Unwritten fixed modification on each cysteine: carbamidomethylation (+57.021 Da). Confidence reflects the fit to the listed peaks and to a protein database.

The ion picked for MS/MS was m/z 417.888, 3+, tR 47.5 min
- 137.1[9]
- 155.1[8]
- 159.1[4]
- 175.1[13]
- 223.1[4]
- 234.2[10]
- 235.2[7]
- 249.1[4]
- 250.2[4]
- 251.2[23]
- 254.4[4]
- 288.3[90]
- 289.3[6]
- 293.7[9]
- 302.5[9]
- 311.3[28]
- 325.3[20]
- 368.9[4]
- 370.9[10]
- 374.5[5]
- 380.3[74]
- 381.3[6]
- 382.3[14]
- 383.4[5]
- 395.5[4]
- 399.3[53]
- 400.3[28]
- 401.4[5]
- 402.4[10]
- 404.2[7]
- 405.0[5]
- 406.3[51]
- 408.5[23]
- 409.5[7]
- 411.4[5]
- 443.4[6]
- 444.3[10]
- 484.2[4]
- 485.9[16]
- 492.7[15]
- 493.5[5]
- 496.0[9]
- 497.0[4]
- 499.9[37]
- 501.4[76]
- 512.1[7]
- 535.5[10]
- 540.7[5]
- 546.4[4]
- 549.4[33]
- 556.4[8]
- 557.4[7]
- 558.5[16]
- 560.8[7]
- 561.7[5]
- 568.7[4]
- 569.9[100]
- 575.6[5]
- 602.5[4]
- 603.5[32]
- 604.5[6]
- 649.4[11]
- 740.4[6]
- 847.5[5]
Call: LHNFHWYVK[Label:13C(6)15N(2)] (confidence 99%)
Modified residues: a heavy SILAC label on K9 | Share of listed intensity explained: 52% | Bond coverage: 7 of 8 | Source protein: Ferritin/DPS domain-containing protein (NWMN_2043, A0A0H3KI14) | Organism: Staphylococcus aureus | Neutral mass: 1250.642 Da | Residues whose order the peaks leave open: W6-Y7
Peak identities: 137.1 is y1-H2O, 155.1 is y1, 159.1 is W immonium, 223.1 is a2, 251.2 is b2, 254.4 is y2, 302.5 is y4++, 325.3 is b5++, 370.9 is y5++, 380.3 is y8+++, 399.3 is y3-H2O, 444.3 is y6++, 499.9 is b7++, 501.4 is y7++, 549.4 is b8++, 569.9 is y8++, 603.5 is y4, 604.5 is y4 iso1, 649.4 is b5, 740.4 is y5

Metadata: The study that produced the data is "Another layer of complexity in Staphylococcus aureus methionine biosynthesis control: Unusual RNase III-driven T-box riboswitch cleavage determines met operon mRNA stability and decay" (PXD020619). The biological source of the sample is Staphylococcus aureus subsp. aureus str. Newman. Protease: trypsin. MS2 fragmentation method: CID. Fragment tolerance: 0.5 m/z.